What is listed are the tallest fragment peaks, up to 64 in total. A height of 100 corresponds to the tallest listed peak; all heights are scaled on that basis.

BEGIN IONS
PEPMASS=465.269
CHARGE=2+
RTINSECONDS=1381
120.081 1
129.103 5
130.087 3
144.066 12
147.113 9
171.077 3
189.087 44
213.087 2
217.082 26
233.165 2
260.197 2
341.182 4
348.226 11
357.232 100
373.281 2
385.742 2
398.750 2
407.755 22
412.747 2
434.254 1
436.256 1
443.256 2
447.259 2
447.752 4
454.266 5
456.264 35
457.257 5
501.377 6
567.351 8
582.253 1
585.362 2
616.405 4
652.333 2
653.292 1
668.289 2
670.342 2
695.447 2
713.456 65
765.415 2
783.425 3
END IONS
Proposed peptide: DTPDKLLK
Reliability: near certain, 99%
Elemental formula: C41H72N10O14
Theoretical neutral mass: 928.5229 Da
Matched intensity: 89%
Assignments: y1 (147.113) | y2 (260.197) | y3 (373.281) | y4 (501.377) | y5 (616.405) | y6 (713.456) | y6^2 (357.232) | y7^2 (407.755) | b2 (217.082) | b6 (670.342) | b7 (783.425) | y1-H2O (129.103) | y1-NH3 (130.087) | y6-H2O (695.447) | y6-H2O^2 (348.226) | y7-H2O^2 (398.750) | b6-H2O (652.333) | b7-H2O (765.415) | a2 (189.087) | parent-H2O^2 (456.264) | internal PD (213.087) | internal PDK (341.182) | internal PDKL (454.266) | internal PDKLL (567.351)

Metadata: Sample conditions: run type: standard. Fragment ions were generated by HCD. The peptides are synthetic standards.